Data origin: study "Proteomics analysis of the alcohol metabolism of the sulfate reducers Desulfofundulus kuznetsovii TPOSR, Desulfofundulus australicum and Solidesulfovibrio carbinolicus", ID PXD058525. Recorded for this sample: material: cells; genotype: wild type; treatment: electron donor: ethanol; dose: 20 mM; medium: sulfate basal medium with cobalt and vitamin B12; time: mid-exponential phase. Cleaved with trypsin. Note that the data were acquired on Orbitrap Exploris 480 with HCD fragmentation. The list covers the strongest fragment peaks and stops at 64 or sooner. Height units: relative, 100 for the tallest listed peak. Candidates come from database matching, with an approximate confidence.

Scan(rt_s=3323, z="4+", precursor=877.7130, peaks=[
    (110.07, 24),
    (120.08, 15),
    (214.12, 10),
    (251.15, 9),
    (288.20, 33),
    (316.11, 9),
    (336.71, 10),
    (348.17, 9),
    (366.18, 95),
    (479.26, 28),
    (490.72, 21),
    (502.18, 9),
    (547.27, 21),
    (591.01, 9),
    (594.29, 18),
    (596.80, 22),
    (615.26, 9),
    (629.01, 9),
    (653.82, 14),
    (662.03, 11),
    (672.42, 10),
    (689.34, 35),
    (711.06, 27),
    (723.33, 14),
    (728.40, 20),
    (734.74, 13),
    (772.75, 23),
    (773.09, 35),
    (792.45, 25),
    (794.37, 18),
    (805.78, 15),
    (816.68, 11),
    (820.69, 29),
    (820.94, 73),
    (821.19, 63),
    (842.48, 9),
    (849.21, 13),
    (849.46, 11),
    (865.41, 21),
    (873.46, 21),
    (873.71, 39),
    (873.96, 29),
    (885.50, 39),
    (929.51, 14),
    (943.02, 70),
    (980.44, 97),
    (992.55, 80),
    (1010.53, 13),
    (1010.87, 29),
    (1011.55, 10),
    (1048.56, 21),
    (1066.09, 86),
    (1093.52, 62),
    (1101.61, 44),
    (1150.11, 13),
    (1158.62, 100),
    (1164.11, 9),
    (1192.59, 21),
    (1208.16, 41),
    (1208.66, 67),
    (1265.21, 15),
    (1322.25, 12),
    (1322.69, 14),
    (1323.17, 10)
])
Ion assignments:
288.20	y2 +IR
672.42	y5 +RVE
336.71	y5^2+
728.40	y12^2+
792.45	y13^2+ +K
885.50	y15^2+ +SV
943.02	y16^2+ +D
629.01	y16^3+
992.55	y17^2+ +V
662.03	y17^3+
1066.09	y18^2+ +F
711.06	y18^3+
1101.61	y19^2+ +A
734.74	y19^3+
1158.62	y20^2+ +N
772.75	y20^3+
1208.16	y21^2+ +V
805.78	y21^3+
1010.53	y27^3+
820.69	y29^4+ +HI
366.18	b3 +DLH
479.26	b4 +I
594.29	b5 +D
723.33	b6 +E
794.37	b7 +A
865.41	b8 +A
980.44	b9 +D
490.72	b9^2+
1093.52	b10 +I
547.27	b10^2+
1192.59	b11 +V
596.80	b11^2+
653.82	b12^2+ +N
689.34	b13^2+ +A
1150.11	y20-NH3^2+
348.17	b3-H2O
873.46	prec-NH3^4+
214.12	int(VN)
251.15	int(LH)
316.11	int(DEA)
110.07	immonium H
120.08	immonium F
773.09	y20^3+ 13C
820.94	y29^4+ 13C
821.19	y29^4+ 13C2
873.71	prec-NH3^4+ 13C
873.96	prec-NH3^4+ 13C2
1010.87	y27^3+ 13C
1208.66	y21^2+ 13C
Peptide call: DLHIDEAADIVNAFVDSVKQALINEDRVEIR
Reliability: confident, 99%
Competing matches: none close
Bond coverage: 19 of 30
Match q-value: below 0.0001
Protein: Integration host factor subunit beta (C3Y92_12065, A0A4P6HLN4)
Precursor neutral mass: 3506.823 Da
Residues the ladder does not order: D1-L2, S17-V18, Q20-D26, R27-E29, I30-R31